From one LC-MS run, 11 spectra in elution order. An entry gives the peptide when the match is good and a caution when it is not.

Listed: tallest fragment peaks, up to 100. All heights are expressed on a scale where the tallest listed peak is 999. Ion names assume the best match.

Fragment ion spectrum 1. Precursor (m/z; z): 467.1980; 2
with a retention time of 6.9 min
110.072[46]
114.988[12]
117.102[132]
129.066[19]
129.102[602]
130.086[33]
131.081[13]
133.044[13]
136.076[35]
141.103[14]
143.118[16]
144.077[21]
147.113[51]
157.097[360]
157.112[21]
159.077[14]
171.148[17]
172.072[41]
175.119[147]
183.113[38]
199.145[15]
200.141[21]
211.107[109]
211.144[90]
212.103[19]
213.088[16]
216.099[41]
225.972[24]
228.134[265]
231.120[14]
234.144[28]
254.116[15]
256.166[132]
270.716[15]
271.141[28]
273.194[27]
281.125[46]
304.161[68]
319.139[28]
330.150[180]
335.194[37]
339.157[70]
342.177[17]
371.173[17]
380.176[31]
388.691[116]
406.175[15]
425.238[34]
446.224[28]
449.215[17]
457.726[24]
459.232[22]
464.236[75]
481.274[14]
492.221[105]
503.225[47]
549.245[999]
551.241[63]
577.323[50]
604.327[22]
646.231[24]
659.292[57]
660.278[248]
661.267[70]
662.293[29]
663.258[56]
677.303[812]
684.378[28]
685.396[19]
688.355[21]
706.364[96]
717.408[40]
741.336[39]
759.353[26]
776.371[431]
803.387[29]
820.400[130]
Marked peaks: y2 +HY 319.139, y3 +S 406.175, y4 +P 503.225, y5 +C(+57.02) 663.258, b2 +NG 172.072, b3 +V 271.141, b3-NH3 254.116, a2 144.077, immonium H 110.072, immonium C(cam) 133.044, immonium Y 136.076
Top candidate: NGVC(+57.02)PSHY [0.65]

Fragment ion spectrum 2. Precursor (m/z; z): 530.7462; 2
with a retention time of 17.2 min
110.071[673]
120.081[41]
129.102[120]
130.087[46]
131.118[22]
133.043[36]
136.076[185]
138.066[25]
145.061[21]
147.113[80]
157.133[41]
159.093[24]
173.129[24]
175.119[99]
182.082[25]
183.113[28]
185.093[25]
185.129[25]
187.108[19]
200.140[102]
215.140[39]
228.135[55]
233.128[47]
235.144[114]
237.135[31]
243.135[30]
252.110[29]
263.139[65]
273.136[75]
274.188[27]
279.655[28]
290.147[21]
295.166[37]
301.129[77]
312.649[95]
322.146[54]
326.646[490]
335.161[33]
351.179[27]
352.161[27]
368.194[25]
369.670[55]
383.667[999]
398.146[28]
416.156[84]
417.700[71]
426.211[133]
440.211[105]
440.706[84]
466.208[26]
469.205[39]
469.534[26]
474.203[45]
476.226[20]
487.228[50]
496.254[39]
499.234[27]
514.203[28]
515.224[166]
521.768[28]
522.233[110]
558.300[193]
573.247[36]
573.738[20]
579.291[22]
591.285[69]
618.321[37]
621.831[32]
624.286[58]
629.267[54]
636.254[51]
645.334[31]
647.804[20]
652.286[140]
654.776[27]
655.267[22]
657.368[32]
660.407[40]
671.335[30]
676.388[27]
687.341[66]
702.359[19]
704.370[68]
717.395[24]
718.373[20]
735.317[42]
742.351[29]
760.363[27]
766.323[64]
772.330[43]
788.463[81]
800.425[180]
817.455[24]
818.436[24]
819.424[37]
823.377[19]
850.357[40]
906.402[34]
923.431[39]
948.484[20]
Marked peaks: y1 +Y 182.082, y2 +L 295.166, y5 +VHN 645.334, y6 +D 760.363, y7 +Y 923.431, b2 +HY 301.129, b3 +D 416.156, b4 +V 515.224, b5 +H 652.286, b5^2 326.646, b6 +N 766.323, b6^2 383.667, b7^2 +L 440.211, y6-H2O 742.351, y7-NH3 906.402, b3-H2O 398.146, a2 273.136, a4 487.228, a5 624.286, precursor-NH3^2 522.233, internal-NL-CO 200.140, internal-NL 228.135, internal-VH 237.135, internal-HN 252.110, internal-VHN 351.179, internal-DVH 352.161, internal-DVHN 466.208, immonium H 110.071, immonium Y 136.076
Top candidate: HYDVHNLY [0.99]

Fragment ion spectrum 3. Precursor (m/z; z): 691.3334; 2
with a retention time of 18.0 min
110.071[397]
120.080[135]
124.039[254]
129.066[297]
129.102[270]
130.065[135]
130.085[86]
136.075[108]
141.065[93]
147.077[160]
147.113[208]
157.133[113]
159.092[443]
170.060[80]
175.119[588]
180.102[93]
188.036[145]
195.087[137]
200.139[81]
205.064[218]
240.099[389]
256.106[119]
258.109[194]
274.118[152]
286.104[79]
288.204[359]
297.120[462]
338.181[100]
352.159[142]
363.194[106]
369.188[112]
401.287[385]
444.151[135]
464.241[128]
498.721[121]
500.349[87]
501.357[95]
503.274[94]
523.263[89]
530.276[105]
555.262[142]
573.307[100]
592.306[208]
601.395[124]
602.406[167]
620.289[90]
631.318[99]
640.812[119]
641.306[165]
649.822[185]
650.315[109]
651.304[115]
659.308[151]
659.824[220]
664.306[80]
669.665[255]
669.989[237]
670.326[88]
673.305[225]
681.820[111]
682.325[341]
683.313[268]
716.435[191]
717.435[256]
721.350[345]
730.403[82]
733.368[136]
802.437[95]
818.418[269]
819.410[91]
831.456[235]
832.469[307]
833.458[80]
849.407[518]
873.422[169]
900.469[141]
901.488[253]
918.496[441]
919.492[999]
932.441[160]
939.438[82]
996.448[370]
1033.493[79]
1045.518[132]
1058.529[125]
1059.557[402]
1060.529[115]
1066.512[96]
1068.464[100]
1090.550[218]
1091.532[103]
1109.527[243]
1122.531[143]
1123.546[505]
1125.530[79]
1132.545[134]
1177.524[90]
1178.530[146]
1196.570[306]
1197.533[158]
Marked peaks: y1 +R 175.119, y2 +I 288.204, y3 +I 401.287, y4 +V 500.349, y5 +T 601.395, y6 +D 716.435, y7 +D 831.456, y8 +S 918.496, y10 +GM(+15.99) 1122.531, b2 +EQ 258.109, y8-H2O 900.469, b2-H2O 240.099, b3-H2O 297.120, b4-H2O 444.151, precursor-NH3^2 681.820, y4 isotope 501.357, precursor-NH3^2 isotope 682.325, y6 isotope 717.435, y8 isotope 919.492
Top candidate: EQGM(+15.99)SDDTVIIR via the M+2 peak [0.99]

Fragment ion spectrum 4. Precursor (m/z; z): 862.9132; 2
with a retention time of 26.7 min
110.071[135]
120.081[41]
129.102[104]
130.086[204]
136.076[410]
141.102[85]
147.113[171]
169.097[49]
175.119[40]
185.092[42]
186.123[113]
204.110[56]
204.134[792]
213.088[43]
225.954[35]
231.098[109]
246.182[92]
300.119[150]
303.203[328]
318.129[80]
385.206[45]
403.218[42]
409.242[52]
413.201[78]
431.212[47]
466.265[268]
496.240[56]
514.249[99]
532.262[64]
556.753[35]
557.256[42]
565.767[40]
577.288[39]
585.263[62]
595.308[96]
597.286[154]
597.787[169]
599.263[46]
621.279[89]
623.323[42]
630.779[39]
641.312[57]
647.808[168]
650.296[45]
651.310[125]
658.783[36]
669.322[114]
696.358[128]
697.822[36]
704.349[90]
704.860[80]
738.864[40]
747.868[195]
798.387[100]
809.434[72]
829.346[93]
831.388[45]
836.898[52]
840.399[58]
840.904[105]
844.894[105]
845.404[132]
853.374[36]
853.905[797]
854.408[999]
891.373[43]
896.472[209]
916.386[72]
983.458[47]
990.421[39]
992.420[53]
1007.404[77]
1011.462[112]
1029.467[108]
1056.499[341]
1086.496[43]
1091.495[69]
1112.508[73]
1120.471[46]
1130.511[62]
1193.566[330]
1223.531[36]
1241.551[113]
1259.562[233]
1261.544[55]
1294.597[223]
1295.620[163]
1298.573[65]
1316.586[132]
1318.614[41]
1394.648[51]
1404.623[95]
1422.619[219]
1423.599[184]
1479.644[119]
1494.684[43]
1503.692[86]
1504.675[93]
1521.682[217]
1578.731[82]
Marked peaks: y1 +K(+57.02) 204.134, y2 +V 303.203, y3 +Y 466.265, y4 +E 595.308, y5 +T 696.358, y6 +L 809.434, y7 +S 896.472, y8 +C(+57.02) 1056.499, y9 +H 1193.566, y9^2 597.286, y10 +T 1294.597, y10^2 647.808, y11^2 +L 704.349, y12^2 +S 747.868, y13^2 +T 798.387, b2 +ET 231.098, b3 +S 318.129, b4 +L 431.212, b5 +T 532.262, b6 +H 669.322, b7 +C(+57.02) 829.346, b8 +S 916.386, b9 +L 1029.467, b10 +T 1130.511, b10^2 565.767, b11 +E 1259.562, b12 +Y 1422.619, b13 +V 1521.682, y1-H2O 186.123, y4-H2O 577.288, y12-H2O^2 738.864, y13-NH3 1578.731, b2-H2O 213.088, b3-H2O 300.119, b4-H2O 413.201, b5-H2O 514.249, b6-H2O 651.310, b9-H2O 1011.462, b10-H2O 1112.508, b10-H2O^2 556.753, b11-H2O 1241.551, b11-H2O^2 621.279, b12-H2O 1404.623, b13-H2O 1503.692, a4 403.218, precursor-H2O^2 853.905, precursor-NH3^2 854.408, immonium H 110.071, immonium Y 136.076, b10-H2O^2 isotope 557.256, y9^2 isotope 597.787
Top candidate: ETSLTHC(+57.02)SLTEYVK(+57.02) [0.55]; else ETSLTHC(+57.02)SLTE(+57.02)YVK [0.10]
The doubt is over which residue is modified.

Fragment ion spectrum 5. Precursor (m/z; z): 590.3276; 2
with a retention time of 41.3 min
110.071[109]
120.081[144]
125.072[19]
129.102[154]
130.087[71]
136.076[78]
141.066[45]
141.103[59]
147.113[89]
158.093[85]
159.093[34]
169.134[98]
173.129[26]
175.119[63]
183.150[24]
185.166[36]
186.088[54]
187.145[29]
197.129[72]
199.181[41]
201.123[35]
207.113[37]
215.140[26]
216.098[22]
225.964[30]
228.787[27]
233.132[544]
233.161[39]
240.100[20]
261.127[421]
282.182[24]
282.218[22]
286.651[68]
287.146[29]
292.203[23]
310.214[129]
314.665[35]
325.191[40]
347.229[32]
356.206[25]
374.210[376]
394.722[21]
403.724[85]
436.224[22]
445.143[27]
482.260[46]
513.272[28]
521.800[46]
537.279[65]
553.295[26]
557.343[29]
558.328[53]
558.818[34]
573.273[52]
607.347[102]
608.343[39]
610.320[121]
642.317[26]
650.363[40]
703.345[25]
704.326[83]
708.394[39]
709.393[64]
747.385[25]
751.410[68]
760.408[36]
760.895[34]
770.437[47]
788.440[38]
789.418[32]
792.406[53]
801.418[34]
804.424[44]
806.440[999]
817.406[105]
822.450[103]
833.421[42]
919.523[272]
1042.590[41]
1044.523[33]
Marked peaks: y1 +K 147.113, y4 +STF 482.260, y5 +A 553.295, y6 +G 610.320, y7 +V 709.393, y8 +P 806.440, y8^2 403.724, y9 +L 919.523, b2 +M(+15.99)I 261.127, b3 +L 374.210, y1-H2O 129.102, y1-NH3 130.087, y8-NH3 789.418, y8-H2O^2 394.722, b2-CH4SO 197.129, b3-CH4SO 310.214, a2 233.132, precursor-CH4SO^2 558.328, internal-GAS 216.098, immonium F 120.081
Top candidate: M(+15.99)ILPVGASTFK [0.99]

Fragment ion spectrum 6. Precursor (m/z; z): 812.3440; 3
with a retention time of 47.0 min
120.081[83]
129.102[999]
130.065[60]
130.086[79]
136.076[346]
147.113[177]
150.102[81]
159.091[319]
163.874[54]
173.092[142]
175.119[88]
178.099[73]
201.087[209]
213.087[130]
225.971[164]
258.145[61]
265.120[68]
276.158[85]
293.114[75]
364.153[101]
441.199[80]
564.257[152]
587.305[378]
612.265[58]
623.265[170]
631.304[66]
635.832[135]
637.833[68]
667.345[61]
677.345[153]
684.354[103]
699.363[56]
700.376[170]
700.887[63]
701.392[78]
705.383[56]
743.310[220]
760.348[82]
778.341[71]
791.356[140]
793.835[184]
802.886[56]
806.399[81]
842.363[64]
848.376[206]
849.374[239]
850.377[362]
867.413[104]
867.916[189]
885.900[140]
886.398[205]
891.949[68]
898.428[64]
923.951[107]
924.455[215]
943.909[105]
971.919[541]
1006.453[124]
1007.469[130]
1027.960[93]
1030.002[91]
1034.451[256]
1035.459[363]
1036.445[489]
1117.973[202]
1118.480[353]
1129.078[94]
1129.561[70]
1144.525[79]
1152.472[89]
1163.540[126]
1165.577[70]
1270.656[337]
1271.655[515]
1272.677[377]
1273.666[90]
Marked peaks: y1 +R 175.119, y5 564.257, y6 +L 677.345, y10 1152.472, y13^2 +PD(+21.98)V 743.310, y14^2 +T 793.835, y15^2 +L 850.377, y16^2 +A 885.900, y18^2 +GD 971.919, y19^2 +E 1036.445, y20^2 +Y 1117.973, b2 +AE 201.087, b3 +Y 364.153, b8 849.374, y7-NH3 791.356, a2 173.092, immonium Y 136.076, y16^2 isotope 886.398, y20^2 isotope 1118.480
Top candidate: AEYEGDALTPDVDDNMLC(+57.02)TGAR plus a sodium ion in place of a proton (+21.982 Da), site not determined [0.90]

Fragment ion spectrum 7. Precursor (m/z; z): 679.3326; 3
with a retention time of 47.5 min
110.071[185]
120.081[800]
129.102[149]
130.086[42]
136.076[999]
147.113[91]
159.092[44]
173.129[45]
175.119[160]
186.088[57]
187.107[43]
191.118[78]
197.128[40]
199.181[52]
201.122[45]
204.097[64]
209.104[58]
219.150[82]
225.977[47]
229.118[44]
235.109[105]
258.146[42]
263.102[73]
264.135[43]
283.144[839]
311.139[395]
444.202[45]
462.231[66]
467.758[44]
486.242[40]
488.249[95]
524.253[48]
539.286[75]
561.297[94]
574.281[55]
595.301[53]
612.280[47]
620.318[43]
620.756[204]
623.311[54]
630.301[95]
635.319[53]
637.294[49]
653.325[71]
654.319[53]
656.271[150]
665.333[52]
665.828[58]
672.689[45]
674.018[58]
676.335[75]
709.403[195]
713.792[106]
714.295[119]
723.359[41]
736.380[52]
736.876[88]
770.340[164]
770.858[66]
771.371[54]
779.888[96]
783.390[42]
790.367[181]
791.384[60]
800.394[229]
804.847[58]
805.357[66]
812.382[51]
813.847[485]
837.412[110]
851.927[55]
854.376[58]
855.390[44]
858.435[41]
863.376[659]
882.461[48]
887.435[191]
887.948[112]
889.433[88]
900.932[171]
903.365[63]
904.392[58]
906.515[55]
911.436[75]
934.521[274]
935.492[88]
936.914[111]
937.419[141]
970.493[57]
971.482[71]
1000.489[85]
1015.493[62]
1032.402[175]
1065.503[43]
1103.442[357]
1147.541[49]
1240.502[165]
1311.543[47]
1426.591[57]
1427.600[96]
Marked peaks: y1 +R 175.119, y4 +TEG 462.231, y5 +V 561.297, y6 +D 676.335, y7 +N 790.367, y8 +V 889.433, y15^2 851.927, y16^2 +A 887.435, b2 +DF 263.102, b8^2 444.202, b9 +L 1000.489, b10 +F 1147.541, b10^2 574.281, a2 235.109, immonium F 120.081
Top candidate: DFAGRPQDLFVNDVTEGR [0.98]

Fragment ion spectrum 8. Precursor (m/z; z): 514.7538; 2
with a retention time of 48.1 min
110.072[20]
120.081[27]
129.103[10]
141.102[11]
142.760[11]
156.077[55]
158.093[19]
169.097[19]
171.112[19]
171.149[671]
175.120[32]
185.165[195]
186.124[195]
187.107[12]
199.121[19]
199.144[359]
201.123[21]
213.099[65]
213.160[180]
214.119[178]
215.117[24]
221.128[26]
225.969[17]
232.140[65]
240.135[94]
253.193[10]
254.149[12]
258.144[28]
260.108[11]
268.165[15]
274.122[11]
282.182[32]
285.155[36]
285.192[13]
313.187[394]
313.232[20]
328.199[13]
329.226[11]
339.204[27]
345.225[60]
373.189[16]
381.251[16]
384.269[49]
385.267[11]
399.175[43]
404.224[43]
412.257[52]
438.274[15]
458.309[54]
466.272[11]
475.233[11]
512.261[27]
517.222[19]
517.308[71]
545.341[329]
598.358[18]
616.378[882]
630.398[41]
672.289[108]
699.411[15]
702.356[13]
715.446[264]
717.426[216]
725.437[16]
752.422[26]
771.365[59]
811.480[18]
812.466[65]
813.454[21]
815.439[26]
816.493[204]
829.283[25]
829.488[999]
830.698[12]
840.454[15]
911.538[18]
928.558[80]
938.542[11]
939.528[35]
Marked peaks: y1 +H 156.077, y2 +G 213.099, y3 +W 399.175, y4 +L 512.261, y5 +C(+57.02) 672.289, y6 +V 771.365, b3 +GSL 258.144, b3-H2O 240.135, b4-H2O 339.204, immonium H 110.072
Top candidate: GSLVC(+57.02)LWGH [0.85]

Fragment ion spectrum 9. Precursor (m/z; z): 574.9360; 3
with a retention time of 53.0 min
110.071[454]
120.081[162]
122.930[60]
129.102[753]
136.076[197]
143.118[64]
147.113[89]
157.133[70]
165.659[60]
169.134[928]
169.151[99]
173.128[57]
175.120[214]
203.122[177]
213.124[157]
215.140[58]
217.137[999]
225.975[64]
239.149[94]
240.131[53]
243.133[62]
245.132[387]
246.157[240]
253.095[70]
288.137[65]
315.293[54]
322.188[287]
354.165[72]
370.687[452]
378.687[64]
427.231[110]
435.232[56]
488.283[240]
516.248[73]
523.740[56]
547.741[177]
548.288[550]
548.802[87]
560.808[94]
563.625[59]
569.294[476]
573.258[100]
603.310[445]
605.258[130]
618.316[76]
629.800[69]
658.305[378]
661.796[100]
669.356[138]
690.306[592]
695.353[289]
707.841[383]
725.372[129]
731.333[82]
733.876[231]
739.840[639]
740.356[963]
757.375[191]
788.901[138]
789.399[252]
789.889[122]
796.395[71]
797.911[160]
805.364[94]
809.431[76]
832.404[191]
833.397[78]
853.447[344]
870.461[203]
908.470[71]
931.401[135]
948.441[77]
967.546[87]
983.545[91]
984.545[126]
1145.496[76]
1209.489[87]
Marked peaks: y1 +R 175.120, y2 +F 322.188, y4 +PE 548.288, y5 +F 695.353, y6 +H 832.404, y8^2 +M(+15.99)D 547.741, y9 +D 1209.489, y9^2 605.258, y10^2 +I 661.796, y11^2 +G 690.306, y12^2 +V 739.840, y13^2 +M 805.364, b2 +LM 245.132, y9-CH4SO 1145.496, y9-CH4SO^2 573.258, y10-CH4SO^2 629.800, y11-CH4SO^2 658.305, y12-CH4SO^2 707.841, y12-NH3^2 731.333, a2 217.137, internal-MVG 288.137, immonium H 110.071, immonium F 120.081
Top candidate: LMVGIDM(+15.99)DHFPEFR [0.99]

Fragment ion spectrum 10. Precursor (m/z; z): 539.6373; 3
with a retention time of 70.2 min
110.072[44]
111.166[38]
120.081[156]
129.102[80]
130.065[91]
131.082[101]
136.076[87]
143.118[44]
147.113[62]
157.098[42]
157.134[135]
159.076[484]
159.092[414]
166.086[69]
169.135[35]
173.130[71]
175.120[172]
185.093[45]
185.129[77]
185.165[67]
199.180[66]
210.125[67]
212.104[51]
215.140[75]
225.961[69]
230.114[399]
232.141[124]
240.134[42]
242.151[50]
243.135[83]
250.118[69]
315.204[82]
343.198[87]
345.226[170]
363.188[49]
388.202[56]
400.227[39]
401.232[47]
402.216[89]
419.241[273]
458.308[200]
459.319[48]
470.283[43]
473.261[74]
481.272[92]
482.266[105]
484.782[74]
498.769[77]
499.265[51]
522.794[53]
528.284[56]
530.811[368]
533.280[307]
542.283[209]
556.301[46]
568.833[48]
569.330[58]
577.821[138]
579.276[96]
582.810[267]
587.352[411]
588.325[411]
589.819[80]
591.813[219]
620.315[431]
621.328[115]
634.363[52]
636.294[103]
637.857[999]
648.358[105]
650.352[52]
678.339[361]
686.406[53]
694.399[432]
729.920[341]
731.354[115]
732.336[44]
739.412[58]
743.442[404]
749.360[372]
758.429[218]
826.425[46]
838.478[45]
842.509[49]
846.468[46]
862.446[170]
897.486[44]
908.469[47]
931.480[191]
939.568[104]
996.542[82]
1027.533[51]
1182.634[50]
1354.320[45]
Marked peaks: y1 +R 175.120, y2 +G 232.141, y3 +L 345.226, y4 +L 458.308, y5 +E 587.352, y7 +GV 743.442, y8 +V 842.509, y9 +P 939.568, y9^2 470.283, y11^2 +D(+21.98)V 588.325, y12^2 +V 637.857, y13^2 +I 694.399, y14^2 +A 729.920, y15^2 +G 758.429, b2 +TG 159.076, b3 +A 230.114, b4 +I 343.198, b6 +VD(+21.98) 579.276, b7 +V 678.339, b10 +PVG 931.480, b3-H2O 212.104, a2 131.082, a4 315.204, a7 650.352, internal-VG-CO 129.102, internal-VG 157.098, internal-AI-CO 157.134, internal-AI 185.129, internal-EL-CO 215.140, internal-GAI 242.151, internal-EL 243.135
Top candidate: TGAIVDVPVGVELLGR + a sodium ion in place of a proton (+21.982 Da) (site open) [0.90]

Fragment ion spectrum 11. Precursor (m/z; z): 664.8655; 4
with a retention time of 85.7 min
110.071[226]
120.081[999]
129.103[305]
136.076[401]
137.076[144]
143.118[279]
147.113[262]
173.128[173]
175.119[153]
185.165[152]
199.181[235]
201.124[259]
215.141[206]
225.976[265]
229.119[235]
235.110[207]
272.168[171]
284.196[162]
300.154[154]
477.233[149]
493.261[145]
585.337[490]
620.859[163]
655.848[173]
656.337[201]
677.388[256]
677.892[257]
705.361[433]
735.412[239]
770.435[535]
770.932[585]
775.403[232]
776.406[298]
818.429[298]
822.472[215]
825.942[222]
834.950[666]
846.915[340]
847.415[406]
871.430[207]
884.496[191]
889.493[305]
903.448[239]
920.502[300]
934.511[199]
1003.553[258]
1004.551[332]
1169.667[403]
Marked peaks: y1 +K 147.113, y8 822.472, y11 +PHL 1169.667, y11^2 585.337, y12^2 +A 620.859, y13^2 +L 677.388, y15^2 +AD 770.435, y16^2 +E 834.950, y17^2 +V 884.496, b7 705.361, b8 +L 818.429, b9 +A 889.493, y1-H2O 129.103, y4-NH3^2 201.124, y16-H2O^2 825.942, internal-VE 229.119, internal-SF 235.110, internal-VLA 284.196, internal-AVE 300.154, immonium H 110.071, immonium F 120.081, immonium Y 136.076, y13^2 isotope 677.892, y15^2 isotope 770.932
Top candidate: SGVQSFVLAVEADLAPHLAYIGATVK [0.90]

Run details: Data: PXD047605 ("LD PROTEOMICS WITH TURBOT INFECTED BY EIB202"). The biological source of the sample is Scophthalmus maximus. Conditions of this sample: material: liver lipid droplets; time: 48 hours post-injection; treatment: PBS injection (control). Enzymatic digestion was performed using trypsin. The mass spectrometer used was Q Exactive HF, with HCD as the fragmentation method.